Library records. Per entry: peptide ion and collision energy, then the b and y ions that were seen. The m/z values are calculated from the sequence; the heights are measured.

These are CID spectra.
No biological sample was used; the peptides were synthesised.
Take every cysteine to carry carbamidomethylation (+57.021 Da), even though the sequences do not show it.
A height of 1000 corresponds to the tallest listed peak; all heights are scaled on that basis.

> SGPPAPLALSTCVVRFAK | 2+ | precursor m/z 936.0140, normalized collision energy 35
m/z 1461.825 intensité 1000 [y13]
m/z 731.416 intensité 644 [y13 2+]
m/z 1067.567 intensité 456 [y9]
m/z 892.498 intensité 418 [y17 2+]
m/z 1180.651 intensité 386 [y10]
m/z 804.461 intensité 368 [b9]
m/z 879.487 intensité 365 [y7]
m/z 1251.640 intensité 358 [b13]
m/z 1251.688 intensité 358 [y11]
m/z 815.461 intensité 295 [y15 2+]
m/z 827.443 intensité 292 [b16 2+]
m/z 980.535 intensité 222 [y8]
m/z 620.340 intensité 200 [b7]
m/z 620.388 intensité 200 [y5]
m/z 410.203 intensité 195 [b5]
m/z 1629.915 intensité 175 [y15]
m/z 521.319 intensité 153 [y4]
m/z 766.935 intensité 148 [y14 2+]
m/z 1532.862 intensité 143 [y14]
m/z 691.377 intensité 140 [b8]
m/z 1350.709 intensité 125 [b14]
m/z 719.456 intensité 111 [y6]
m/z 1364.772 intensité 85 [y12]
m/z 626.348 intensité 83 [y11 2+]
m/z 1724.915 intensité 78 [b17]
m/z 365.218 intensité 58 [y3]
m/z 339.166 intensité 54 [b4]
m/z 1506.810 intensité 46 [b15]
m/z 1653.878 intensité 45 [b16]
m/z 1152.572 intensité 41 [b12]
m/z 507.256 intensité 38 [b6]
m/z 992.541 intensité 32 [b11]
m/z 1726.967 intensité 18 [y16]

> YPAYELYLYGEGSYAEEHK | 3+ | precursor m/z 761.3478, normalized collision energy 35
m/z 1011.460 intensité 1000 [y17 2+]
m/z 975.941 intensité 435 [y16 2+]
m/z 920.411 intensité 421 [y8]
m/z 1013.498 intensité 389 [b8]
m/z 894.410 intensité 379 [y15 2+]
m/z 1059.986 intensité 332 [y18 2+]
m/z 613.294 intensité 302 [y5]
m/z 1106.475 intensité 295 [y10]
m/z 635.273 intensité 251 [y11 2+]
m/z 776.357 intensité 237 [y6]
m/z 460.709 intensité 201 [y8 2+]
m/z 553.741 intensité 193 [y10 2+]
m/z 829.888 intensité 191 [y14 2+]
m/z 900.414 intensité 175 [b7]
m/z 863.389 intensité 171 [y7]
m/z 1049.453 intensité 158 [y9]
m/z 737.350 intensité 157 [b6]
m/z 1176.561 intensité 141 [b9]
m/z 542.257 intensité 125 [y4]
m/z 691.815 intensité 121 [y12 2+]
m/z 773.346 intensité 113 [y13 2+]
m/z 1068.465 intensité 99 [b18 2+]
m/z 1269.538 intensité 95 [y11]
m/z 332.160 intensité 68 [b3]
m/z 525.230 intensité 64 [y9 2+]
m/z 1233.583 intensité 59 [b10]
m/z 261.123 intensité 58 [b2]
m/z 284.172 intensité 57 [y2]
m/z 495.224 intensité 54 [b4]
m/z 624.266 intensité 48 [b5]
m/z 413.214 intensité 47 [y3]
m/z 432.198 intensité 42 [y7 2+]
m/z 388.682 intensité 36 [y6 2+]
m/z 1362.625 intensité 35 [b11]
m/z 1506.679 intensité 22 [b13]
m/z 1382.622 intensité 20 [y12]
m/z 1419.647 intensité 12 [b12]
m/z 1545.686 intensité 9 [y13]
m/z 1998.864 intensité 4 [b17]
m/z 1669.742 intensité 3 [b14]
m/z 307.151 intensité 3 [y5 2+]
m/z 1869.822 intensité 2 [b16]
m/z 1740.779 intensité 2 [b15]

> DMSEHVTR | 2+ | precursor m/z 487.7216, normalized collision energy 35
m/z 430.208 intensité 1000 [y7 2+]
m/z 364.688 intensité 880 [y6 2+]
m/z 728.369 intensité 779 [y6]
m/z 512.294 intensité 455 [y4]
m/z 375.235 intensité 236 [y3]
m/z 641.337 intensité 235 [y5]
m/z 276.167 intensité 198 [y2]
m/z 247.075 intensité 156 [b2]
m/z 600.208 intensité 146 [b5]
m/z 699.277 intensité 140 [b6]
m/z 256.651 intensité 132 [y4 2+]
m/z 175.119 intensité 84 [y1]
m/z 800.324 intensité 72 [b7]
m/z 334.107 intensité 58 [b3]
m/z 463.149 intensité 57 [b4]
m/z 321.172 intensité 19 [y5 2+]
m/z 350.142 intensité 5 [b6 2+]
m/z 400.666 intensité 5 [b7 2+]